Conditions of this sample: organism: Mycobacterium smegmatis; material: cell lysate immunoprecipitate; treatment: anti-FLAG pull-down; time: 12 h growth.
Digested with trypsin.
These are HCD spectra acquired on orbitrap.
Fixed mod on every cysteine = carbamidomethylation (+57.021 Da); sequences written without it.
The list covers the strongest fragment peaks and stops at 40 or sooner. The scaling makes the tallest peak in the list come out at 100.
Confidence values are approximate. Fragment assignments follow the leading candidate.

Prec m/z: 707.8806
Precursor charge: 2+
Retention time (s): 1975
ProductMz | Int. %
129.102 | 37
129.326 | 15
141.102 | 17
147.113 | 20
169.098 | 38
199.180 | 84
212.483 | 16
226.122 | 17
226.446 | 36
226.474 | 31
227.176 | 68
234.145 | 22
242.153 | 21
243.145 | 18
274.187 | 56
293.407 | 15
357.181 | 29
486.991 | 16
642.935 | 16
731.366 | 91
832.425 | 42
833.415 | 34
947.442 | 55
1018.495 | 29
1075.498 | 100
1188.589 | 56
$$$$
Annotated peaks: y2 +VR = 274.187; y7 = 731.366; y8 +T = 832.425; y9 +D = 947.442; y10 +A = 1018.495; y11 +G = 1075.498; y12 +L = 1188.589; b2 +LL = 227.176; y7-H2O²⁺ = 357.181; a2 = 199.180
First choice: LLLGADTPTSGDVR
Match probability: 99%
Mods: none
Theoretical neutral mass: 1413.7464 Da
Backbone bonds with an ion: 7 of 13
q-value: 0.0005
Order not fixed by the main ion series: P8-D12, V13-R14